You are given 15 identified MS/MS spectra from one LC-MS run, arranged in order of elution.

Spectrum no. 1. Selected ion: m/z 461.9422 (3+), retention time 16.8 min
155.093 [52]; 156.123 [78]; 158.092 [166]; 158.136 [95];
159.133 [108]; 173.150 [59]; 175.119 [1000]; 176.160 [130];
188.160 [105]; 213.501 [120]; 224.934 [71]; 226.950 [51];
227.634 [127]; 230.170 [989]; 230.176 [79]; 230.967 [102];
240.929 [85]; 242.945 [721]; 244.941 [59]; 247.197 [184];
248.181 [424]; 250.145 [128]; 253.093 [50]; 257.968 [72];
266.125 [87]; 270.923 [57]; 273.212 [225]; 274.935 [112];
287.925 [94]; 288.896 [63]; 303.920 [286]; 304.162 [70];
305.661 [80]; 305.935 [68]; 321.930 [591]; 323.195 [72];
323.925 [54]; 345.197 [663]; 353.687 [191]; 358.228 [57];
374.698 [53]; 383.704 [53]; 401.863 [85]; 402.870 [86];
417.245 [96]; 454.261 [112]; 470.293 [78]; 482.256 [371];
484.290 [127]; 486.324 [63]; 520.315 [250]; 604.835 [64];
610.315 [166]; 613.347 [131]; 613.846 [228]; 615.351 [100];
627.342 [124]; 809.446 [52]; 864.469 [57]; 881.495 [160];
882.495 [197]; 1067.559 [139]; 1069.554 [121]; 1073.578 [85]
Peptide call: [TMT6plex]-DHQK[TMT6plex]LER
Certainty: 0.99
Cleavages seen: 6 of 6
Residues the ladder does not order: none
Fragment matches:
y1-NH3	158.09
y1	175.12
whole tag	230.17
y2	304.16
b3++	305.66
b1	345.20
y3	417.25
a2	454.26
b2	482.26
b4++	484.29
y6++	520.32
b3	610.32

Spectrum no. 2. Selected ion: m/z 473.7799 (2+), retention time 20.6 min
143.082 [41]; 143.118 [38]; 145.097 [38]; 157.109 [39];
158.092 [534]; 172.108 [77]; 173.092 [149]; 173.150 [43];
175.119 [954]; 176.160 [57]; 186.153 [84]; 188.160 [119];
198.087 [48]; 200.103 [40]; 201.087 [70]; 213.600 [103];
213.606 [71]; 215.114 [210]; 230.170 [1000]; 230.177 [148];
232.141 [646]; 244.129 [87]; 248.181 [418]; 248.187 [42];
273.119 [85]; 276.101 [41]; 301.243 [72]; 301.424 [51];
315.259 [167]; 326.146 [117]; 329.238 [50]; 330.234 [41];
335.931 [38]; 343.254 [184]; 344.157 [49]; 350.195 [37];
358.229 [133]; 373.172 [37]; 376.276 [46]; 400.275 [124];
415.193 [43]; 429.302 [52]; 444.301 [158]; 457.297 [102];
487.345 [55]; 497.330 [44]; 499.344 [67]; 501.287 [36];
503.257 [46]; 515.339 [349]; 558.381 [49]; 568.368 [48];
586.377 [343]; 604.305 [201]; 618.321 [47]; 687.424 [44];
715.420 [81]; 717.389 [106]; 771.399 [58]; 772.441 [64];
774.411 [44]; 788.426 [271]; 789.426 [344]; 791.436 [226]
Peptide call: [TMT6plex]-VAVSADR
Certainty: 0.90
Cleavages seen: 5 of 6
Residues the ladder does not order: A5-D6
Fragment matches:
y1-H2O	157.11
y1-NH3	158.09
y1	175.12
whole tag	230.17
y2-NH3	273.12
a1	301.24
b1	329.24
y3-NH3	344.16
int(VSAD)	373.17
b2	400.28
b3	499.34
a4	558.38
b4-H2O	568.37
b4	586.38
y6	618.32
b6	772.44

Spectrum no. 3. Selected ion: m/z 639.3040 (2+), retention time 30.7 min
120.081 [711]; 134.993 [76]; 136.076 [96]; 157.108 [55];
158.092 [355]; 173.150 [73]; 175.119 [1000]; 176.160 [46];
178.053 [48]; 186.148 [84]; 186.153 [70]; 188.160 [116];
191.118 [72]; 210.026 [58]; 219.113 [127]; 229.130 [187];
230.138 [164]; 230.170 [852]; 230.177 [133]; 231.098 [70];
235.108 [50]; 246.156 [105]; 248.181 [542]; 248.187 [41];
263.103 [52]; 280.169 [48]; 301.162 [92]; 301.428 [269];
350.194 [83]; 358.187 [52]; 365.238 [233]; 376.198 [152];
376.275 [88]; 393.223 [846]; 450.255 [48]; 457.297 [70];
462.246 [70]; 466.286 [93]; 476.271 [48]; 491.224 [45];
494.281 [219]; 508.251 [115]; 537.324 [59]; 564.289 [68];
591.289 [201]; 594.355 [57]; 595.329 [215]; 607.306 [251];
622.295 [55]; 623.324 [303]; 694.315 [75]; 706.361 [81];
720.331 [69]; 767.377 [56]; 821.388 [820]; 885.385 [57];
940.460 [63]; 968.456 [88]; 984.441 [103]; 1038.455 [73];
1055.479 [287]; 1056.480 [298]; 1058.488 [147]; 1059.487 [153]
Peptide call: [TMT6plex]-YTEM[Oxidation]DFAR
Certainty: 0.99
Cleavages seen: 6 of 7
Taxon: Mus musculus
Residues the ladder does not order: Y1-T2
Fragment matches:
immonium F	120.08
immonium Y	136.08
y1-H2O	157.11
y1-NH3	158.09
y1	175.12
int(FA-CO)	191.12
int(FA)	219.11
y2-NH3	229.13
whole tag	230.17
int(TE)	231.10
int(DF-CO)	235.11
y2	246.16
int(DF)	263.10
a1	365.24
y3-NH3	376.20
y3	393.22
a2	466.29
b2-H2O	476.27
y4-NH3	491.22
b2	494.28
y4	508.25
y5-CH4SO	591.29
a3	595.33
parent-CH4SO++	607.31
b3	623.32
b4-CH4SO	706.36
y6-CH4SO	720.33
b5-CH4SO	821.39
b5	885.39
b6-CH4SO	968.46

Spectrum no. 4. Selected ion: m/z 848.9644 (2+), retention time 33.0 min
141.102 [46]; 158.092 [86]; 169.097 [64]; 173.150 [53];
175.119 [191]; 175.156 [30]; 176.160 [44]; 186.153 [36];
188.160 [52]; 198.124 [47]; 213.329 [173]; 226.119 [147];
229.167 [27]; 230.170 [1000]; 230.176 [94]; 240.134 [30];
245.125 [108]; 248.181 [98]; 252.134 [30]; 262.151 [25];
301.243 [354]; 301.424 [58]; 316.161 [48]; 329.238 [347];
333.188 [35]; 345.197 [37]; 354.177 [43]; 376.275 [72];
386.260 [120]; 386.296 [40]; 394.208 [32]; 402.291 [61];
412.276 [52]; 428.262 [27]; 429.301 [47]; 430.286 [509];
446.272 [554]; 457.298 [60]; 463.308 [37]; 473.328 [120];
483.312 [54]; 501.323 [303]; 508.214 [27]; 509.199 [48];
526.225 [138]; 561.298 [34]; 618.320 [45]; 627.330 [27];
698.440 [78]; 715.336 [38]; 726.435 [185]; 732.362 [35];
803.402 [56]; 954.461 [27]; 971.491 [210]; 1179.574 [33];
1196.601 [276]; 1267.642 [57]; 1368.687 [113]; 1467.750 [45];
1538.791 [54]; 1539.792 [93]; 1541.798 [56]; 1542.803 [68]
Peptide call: [TMT6plex]-VTAPQPAANGDLASR
Certainty: 0.99
Cleavages seen: 12 of 14
Taxon: Mus musculus
Residues the ladder does not order: P4-Q5, P6-A7
Fragment matches:
int(AP-CO)	141.10
y1-NH3	158.09
int(AP)	169.10
y1	175.12
int(PQ-CO)	198.12
int(PQ)	226.12
whole tag	230.17
int(PAA)	240.13
y2-NH3	245.13
y2	262.15
a1	301.24
y3-NH3	316.16
b1	329.24
y3	333.19
int(PAAN)	354.18
int(APQP)	394.21
a2	402.29
b2-H2O	412.28
y4-H2O	428.26
b2	430.29
y4	446.27
a3	473.33
b3-H2O	483.31
b3	501.32
int(PAANGD)	526.23
y5	561.30
y6	618.32
a5	698.44
y7-NH3	715.34
b5	726.44
y7	732.36
y8	803.40
y10-NH3	954.46
y10	971.49
y12-NH3	1179.57
y12	1196.60
y13	1267.64
y14	1368.69

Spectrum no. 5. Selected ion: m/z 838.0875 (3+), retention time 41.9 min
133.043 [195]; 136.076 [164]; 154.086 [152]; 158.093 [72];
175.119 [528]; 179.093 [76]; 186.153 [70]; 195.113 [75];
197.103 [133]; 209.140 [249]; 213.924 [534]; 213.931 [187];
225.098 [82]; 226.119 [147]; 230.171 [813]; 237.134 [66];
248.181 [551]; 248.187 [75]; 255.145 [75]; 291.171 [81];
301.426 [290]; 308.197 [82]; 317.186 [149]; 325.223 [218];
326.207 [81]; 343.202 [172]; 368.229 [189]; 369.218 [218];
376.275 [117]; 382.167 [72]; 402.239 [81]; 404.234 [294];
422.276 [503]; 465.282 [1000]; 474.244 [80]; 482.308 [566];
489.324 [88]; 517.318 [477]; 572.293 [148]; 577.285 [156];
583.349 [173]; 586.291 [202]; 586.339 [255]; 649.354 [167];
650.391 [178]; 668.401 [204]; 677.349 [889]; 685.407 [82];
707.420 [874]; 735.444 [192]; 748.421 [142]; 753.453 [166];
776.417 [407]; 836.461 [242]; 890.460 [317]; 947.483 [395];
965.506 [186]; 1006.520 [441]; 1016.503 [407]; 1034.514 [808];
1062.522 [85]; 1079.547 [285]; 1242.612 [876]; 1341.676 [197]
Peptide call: [TMT6plex]-SSLC[Carbamidomethyl]VNGSHVYNEEPQPPLR
Certainty: 0.99
Cleavages seen: 15 of 19
Taxon: Mus musculus
Residues the ladder does not order: S1-S2, P15-Q16, P17-L19
Fragment matches:
immonium C(cam)	133.04
immonium Y	136.08
y1-NH3	158.09
y1	175.12
int(PP)	195.11
int(SH-CO)	197.10
int(HV-CO)	209.14
int(SH)	225.10
int(PQ)	226.12
whole tag	230.17
int(HV)	237.13
int(PPL)	308.20
y3-NH3	368.23
b2	404.23
y4-NH3	465.28
y4	482.31
a3	489.32
b3	517.32
b9-H2O++	577.29
b9++	586.29
a4	649.35
b4	677.35
y6	707.42
a5	748.42
b5	776.42
y7	836.46
b6	890.46
b7	947.48
y8	965.51
a8	1006.52
b8-H2O	1016.50
b8	1034.51
y9-NH3	1062.52
y9	1079.55
y10	1242.61
y11	1341.68

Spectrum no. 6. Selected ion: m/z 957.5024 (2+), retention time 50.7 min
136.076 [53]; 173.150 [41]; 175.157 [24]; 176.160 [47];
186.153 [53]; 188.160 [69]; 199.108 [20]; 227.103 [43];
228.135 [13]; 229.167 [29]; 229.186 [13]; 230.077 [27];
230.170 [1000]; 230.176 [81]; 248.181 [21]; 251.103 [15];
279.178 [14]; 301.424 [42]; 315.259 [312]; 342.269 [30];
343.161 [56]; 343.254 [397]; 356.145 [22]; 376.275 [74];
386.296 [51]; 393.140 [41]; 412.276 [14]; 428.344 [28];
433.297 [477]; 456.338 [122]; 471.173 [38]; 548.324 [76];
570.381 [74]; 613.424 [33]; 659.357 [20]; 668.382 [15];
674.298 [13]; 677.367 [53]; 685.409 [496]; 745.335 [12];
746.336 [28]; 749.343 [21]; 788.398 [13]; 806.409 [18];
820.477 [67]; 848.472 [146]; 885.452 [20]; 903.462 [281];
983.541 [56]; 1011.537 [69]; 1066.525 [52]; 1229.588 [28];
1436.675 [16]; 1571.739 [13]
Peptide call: [TMT6plex]-IINDYYPEEDGK[TMT6plex]
Certainty: 0.99
Cleavages seen: 11 of 11
Taxon: Mus musculus
Residues the ladder does not order: none
Fragment matches:
immonium Y	136.08
int(PE-CO)	199.11
int(PE)	227.10
int(IN)	228.14
int(ND)	230.08
whole tag	230.17
a1	315.26
int(IND)	343.16
b1	343.25
int(PEE)	356.15
y1	376.28
int(NDY)	393.14
a2	428.34
y2	433.30
b2	456.34
int(PEED)	471.17
y3	548.32
b3	570.38
y4-H2O	659.36
b4-NH3	668.38
y4	677.37
b4	685.41
y5-H2O	788.40
y5	806.41
a5	820.48
b5	848.47
y6-H2O	885.45
y6	903.46
a6	983.54
b6	1011.54
y7	1066.53
y8	1229.59
y11	1571.74

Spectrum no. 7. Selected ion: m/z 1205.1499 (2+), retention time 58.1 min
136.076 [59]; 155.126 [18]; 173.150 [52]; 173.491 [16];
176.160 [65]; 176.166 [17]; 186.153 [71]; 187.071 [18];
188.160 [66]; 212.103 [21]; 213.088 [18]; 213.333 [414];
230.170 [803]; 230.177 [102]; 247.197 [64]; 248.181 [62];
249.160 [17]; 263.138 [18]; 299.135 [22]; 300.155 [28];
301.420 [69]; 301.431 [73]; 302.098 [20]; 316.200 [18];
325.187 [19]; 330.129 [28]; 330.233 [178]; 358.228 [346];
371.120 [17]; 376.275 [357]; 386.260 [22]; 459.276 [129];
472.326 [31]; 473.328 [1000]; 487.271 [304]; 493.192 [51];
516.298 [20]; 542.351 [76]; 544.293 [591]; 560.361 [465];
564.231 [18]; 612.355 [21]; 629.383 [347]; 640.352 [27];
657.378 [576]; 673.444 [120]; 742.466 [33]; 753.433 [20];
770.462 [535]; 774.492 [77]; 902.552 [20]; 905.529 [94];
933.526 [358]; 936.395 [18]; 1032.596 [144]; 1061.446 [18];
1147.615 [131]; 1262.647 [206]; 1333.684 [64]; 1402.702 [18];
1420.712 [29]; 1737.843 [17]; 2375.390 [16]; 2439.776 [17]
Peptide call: [TMT6plex]-QEGILYVDDASSQTISPK[TMT6plex]
Certainty: 0.99
Cleavages seen: 17 of 17
Taxon: Mus musculus
Residues the ladder does not order: none
Fragment matches:
immonium Y	136.08
int(EG)	187.07
whole tag	230.17
int(YV)	263.14
int(EGI)	300.16
int(DDA)	302.10
int(VDD)	330.13
a1	330.23
b1	358.23
y1	376.28
a2	459.28
y2	473.33
b2	487.27
int(YVDD)	493.19
a3	516.30
y3-H2O	542.35
b3	544.29
y3	560.36
a4	629.38
b4-NH3	640.35
b4	657.38
y4	673.44
a5	742.47
b5-NH3	753.43
b5	770.46
y5	774.49
y6	902.55
a6	905.53
b6	933.53
b7	1032.60
b8	1147.62
b9	1262.65
b10	1333.68
b11-H2O	1402.70
b11	1420.71

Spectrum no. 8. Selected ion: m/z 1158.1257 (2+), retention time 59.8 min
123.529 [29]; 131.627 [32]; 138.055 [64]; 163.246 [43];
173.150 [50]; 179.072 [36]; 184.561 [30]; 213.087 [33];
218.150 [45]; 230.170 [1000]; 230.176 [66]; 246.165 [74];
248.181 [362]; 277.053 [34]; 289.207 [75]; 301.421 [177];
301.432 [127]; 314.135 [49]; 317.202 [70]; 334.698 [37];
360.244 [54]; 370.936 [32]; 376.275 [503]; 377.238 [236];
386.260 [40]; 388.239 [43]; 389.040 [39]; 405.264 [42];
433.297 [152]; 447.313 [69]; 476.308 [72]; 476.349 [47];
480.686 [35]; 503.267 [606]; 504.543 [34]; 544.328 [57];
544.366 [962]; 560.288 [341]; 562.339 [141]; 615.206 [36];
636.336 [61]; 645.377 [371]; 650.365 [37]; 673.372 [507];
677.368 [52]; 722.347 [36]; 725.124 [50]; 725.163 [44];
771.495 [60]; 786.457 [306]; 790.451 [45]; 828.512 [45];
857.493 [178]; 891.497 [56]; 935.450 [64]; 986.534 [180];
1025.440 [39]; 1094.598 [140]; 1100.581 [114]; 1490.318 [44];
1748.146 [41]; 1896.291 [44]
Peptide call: [TMT6plex]-SADGIIAENPDTMGGIPAK[TMT6plex]
Certainty: 0.99
Cleavages seen: 13 of 18
Taxon: Mus musculus
Residues the ladder does not order: P10-M13, G14-I16
Fragment matches:
int(PD)	213.09
whole tag	230.17
a1	289.21
int(PDT)	314.14
b1	317.20
a2	360.24
y1	376.28
b2	388.24
y2	447.31
b3	503.27
y3	544.37
b4	560.29
a5	645.38
b5	673.37
y6	771.50
b6	786.46
b7	857.49
b8	986.53
b9	1100.58

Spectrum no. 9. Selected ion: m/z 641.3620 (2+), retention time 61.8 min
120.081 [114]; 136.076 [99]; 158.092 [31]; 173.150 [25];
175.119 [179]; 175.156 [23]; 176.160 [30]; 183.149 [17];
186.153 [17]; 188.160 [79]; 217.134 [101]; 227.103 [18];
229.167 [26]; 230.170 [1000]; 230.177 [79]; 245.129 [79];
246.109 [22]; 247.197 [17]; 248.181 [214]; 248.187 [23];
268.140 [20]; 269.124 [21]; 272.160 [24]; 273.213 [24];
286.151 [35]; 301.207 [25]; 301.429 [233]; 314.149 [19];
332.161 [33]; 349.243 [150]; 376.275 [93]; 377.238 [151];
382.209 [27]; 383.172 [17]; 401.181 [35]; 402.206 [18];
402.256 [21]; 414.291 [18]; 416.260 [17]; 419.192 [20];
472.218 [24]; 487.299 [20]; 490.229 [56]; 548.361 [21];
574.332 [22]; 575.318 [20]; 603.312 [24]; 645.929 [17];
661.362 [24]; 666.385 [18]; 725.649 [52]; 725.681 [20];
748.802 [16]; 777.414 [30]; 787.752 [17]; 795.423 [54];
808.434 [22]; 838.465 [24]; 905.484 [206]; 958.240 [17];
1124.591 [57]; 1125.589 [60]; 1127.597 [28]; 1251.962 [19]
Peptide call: [TMT6plex]-FPFSSALQR
Certainty: 0.99
Cleavages seen: 7 of 8
Residues the ladder does not order: L7-Q8
Fragment matches:
immonium F	120.08
y1-NH3	158.09
y1	175.12
whole tag	230.17
int(SSA)	246.11
int(SAL)	272.16
y2-NH3	286.15
int(PFS-H2O)	314.15
int(PFS)	332.16
a1	349.24
b1	377.24
y3	416.26
int(PFSS)	419.19
y4	487.30
int(PFSSA)	490.23
y5	574.33
int(PFSSAL)	603.31
y6	661.36
b5-H2O	777.41
b5	795.42
y7	808.43
y8	905.48

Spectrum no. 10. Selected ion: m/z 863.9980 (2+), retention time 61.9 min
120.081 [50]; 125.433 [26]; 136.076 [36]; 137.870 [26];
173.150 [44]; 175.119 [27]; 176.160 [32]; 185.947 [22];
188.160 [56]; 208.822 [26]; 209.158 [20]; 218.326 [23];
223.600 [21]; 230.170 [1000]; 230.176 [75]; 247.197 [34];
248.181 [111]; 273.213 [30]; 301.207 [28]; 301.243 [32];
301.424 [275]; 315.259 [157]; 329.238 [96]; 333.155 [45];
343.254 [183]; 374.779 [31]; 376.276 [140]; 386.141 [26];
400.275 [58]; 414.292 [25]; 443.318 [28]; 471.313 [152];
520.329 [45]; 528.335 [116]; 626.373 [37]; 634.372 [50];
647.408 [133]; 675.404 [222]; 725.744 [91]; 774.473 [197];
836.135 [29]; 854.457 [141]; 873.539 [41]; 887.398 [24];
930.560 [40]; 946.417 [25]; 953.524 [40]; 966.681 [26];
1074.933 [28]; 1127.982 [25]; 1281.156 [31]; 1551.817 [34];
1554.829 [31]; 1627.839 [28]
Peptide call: [TMT6plex]-LQGFVVGYNGSK[TMT6plex]
Certainty: 0.99
Cleavages seen: 10 of 11
Taxon: Mus musculus
Residues the ladder does not order: G10-S11
Fragment matches:
immonium F	120.08
immonium Y	136.08
whole tag	230.17
a1	315.26
int(QGF)	333.16
b1	343.25
y1	376.28
a2	443.32
b2	471.31
y3	520.33
b3	528.34
y4	634.37
a4	647.41
b4	675.40
b5	774.47
y6	854.46
b6	873.54
b7	930.56
y7	953.52

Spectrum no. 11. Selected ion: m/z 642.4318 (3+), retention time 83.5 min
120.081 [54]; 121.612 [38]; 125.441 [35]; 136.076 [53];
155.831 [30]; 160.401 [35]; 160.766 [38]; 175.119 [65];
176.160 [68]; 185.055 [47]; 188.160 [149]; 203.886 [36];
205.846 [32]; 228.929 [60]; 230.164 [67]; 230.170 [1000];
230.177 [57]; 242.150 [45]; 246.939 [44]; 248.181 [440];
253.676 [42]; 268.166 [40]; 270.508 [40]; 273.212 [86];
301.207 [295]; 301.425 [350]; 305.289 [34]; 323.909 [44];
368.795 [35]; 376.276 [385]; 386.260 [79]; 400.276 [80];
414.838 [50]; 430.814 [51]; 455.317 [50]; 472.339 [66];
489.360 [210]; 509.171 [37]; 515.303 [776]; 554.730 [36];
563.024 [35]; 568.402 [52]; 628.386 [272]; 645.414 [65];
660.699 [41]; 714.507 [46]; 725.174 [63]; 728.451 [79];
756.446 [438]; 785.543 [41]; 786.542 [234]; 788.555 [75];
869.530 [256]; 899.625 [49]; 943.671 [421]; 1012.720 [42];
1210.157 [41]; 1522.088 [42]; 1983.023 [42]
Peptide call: [TMT6plex]-AVDLQILPK[TMT6plex]IK[TMT6plex]
Certainty: 0.99
Cleavages seen: 9 of 10
Taxon: Mus musculus
Residues the ladder does not order: P8-K9
Fragment matches:
whole tag	230.17
int(LQ)	242.15
a1	273.21
b1	301.21
y1	376.28
b2	400.28
int(PK[TMT6plex])	455.32
y4++	472.34
y2	489.36
b3	515.30
int(LPK[TMT6plex])	568.40
b4	628.39
a5	728.45
b5	756.45
b6	869.53
y4	943.67

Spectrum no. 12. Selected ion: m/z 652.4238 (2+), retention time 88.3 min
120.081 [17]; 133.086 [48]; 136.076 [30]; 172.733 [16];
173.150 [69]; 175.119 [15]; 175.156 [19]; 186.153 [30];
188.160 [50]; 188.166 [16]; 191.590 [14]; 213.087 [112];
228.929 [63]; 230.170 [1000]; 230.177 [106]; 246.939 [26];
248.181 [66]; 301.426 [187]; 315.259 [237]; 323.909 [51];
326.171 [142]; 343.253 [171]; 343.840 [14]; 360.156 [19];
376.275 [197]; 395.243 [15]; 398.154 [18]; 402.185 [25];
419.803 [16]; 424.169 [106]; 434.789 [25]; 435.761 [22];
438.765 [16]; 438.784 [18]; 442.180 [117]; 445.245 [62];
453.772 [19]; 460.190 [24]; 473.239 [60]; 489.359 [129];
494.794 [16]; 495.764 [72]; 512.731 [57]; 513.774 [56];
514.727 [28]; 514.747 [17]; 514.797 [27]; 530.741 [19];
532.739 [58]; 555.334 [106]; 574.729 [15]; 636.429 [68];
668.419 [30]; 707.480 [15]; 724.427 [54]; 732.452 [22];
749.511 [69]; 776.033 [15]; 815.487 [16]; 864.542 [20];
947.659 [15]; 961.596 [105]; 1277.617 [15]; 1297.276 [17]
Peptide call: [TMT6plex]-LPDLFIK[TMT6plex]
Certainty: 0.99
Cleavages seen: 6 of 6
Taxon: Mus musculus
Residues the ladder does not order: none
Fragment matches:
immonium F	120.08
whole tag	230.17
a1	315.26
int(PDL)	326.17
b1	343.25
y1	376.28
int(PDLF)	473.24
y2	489.36
b3	555.33
y3	636.43
b4	668.42
y4	749.51
b5	815.49
y5	864.54
y6	961.60

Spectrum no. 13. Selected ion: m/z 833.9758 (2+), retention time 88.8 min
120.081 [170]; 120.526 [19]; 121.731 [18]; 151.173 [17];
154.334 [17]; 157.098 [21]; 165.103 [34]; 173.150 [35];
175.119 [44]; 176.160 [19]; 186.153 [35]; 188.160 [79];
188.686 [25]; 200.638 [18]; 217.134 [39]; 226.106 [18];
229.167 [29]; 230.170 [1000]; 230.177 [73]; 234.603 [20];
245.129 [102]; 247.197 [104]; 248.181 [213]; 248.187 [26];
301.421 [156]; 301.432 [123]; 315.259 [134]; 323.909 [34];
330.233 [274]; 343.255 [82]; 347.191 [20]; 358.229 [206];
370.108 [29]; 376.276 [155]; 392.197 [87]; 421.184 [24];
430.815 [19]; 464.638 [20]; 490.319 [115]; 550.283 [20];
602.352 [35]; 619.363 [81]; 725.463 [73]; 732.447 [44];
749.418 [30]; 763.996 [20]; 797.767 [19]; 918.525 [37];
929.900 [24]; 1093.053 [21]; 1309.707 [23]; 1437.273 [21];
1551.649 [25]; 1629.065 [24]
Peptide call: [TMT6plex]-QPFFWLENK[TMT6plex]
Certainty: 0.99
Cleavages seen: 7 of 8
Taxon: Mus musculus
Residues the ladder does not order: P2-F3
Fragment matches:
immonium F	120.08
whole tag	230.17
a1	330.23
b1	358.23
y1	376.28
int(PFF)	392.20
y2	490.32
b3	602.35
y3	619.36
y4	732.45
b4	749.42
y5	918.53
y8	1309.71

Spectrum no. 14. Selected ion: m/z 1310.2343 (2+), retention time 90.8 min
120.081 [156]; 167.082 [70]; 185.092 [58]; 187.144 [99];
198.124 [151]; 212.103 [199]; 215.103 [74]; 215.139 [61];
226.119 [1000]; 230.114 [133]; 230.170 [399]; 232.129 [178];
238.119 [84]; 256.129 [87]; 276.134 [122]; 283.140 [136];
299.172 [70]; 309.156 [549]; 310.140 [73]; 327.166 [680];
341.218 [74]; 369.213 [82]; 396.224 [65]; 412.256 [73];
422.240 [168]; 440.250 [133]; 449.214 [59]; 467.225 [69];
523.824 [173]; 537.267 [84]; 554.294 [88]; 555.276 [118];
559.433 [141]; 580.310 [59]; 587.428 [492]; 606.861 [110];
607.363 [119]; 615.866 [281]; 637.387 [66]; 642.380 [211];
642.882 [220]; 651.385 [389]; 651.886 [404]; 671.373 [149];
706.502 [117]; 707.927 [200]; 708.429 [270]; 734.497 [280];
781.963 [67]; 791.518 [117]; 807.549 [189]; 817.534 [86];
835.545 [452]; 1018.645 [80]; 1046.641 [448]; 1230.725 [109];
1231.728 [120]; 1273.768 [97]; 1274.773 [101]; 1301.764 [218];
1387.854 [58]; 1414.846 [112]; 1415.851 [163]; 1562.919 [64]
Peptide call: [TMT6plex]-K[TMT6plex]FTPNPSAIFQTSAPQTLNV
Certainty: 0.90
Cleavages seen: 9 of 19
Taxon: Mus musculus
Residues the ladder does not order: P4-N5, P6-S7, F10-A14, P15-L18, N19-V20
Fragment matches:
immonium F	120.08
y2-NH3	215.10
whole tag	230.17
y2	232.13
int(PSA-H2O)	238.12
int(PSA)	256.13
int(PNP)	309.16
int(PQT)	327.17
int(PSAI)	369.21
int(PQTL)	440.25
int(PNPSA)	467.23
int(PQTLN)	554.29
a1	559.43
int(PNPSAI)	580.31
b1	587.43
y6	671.37
a2	706.50
b2	734.50
a3	807.55
b3-H2O	817.53
b3	835.55
a5	1018.65
b5	1046.64
b7	1230.73
b7 iso1	1231.73
a8	1273.77
a8 iso1	1274.77
b8	1301.76
b9	1414.85
b9 iso1	1415.85

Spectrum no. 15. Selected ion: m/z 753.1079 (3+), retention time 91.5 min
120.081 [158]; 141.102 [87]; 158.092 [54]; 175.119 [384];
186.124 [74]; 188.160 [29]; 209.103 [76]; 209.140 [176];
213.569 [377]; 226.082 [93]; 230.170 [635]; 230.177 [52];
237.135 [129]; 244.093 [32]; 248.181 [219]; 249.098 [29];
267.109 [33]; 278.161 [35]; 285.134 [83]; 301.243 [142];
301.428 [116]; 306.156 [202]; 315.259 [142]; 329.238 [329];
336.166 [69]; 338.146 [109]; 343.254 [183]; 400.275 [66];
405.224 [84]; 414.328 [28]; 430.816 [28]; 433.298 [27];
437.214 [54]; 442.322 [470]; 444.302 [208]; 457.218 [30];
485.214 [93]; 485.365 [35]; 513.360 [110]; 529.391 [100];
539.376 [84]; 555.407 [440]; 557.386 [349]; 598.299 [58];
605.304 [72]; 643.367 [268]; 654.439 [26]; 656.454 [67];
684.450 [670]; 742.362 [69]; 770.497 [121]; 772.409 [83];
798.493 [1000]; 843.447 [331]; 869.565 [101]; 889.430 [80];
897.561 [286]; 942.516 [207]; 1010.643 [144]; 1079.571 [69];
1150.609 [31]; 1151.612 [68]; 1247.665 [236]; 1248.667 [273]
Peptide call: [TMT6plex]-VLLENVLPAHVAEHFLAR
Certainty: 0.99
Cleavages seen: 14 of 17
Taxon: Mus musculus
Residues the ladder does not order: H14-A17
Fragment matches:
immonium F	120.08
y1-NH3	158.09
y1	175.12
int(AH)	209.10
int(HV-CO)	209.14
int(EN-H2O)	226.08
whole tag	230.17
int(HV)	237.14
int(EN)	244.09
int(EH-H2O)	249.10
int(EH)	267.11
int(HF)	285.13
a1	301.24
int(PAH)	306.16
b1	329.24
int(AEH)	338.15
int(PAHV)	405.22
a2	414.33
int(HVAE)	437.21
b2	442.32
int(AEHF)	485.21
b3	555.41
int(PAHVAE)	605.30
y5	643.37
a4	656.45
b4	684.45
a5	770.50
y6	772.41
b5	798.49
y7	843.45
a6	869.57
b6	897.56
y8	942.52
b7	1010.64
y9	1079.57
y10	1150.61
y11	1247.67
y11 iso1	1248.67

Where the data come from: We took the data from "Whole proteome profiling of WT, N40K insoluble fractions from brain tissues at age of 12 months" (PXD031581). Sample species: Mus musculus. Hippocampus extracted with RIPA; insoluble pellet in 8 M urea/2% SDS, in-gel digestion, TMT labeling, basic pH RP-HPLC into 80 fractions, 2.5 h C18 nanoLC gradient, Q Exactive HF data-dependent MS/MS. Proteins were cut into peptides with trypsin. MS/MS on Q Exactive HF, fragmentation by HCD.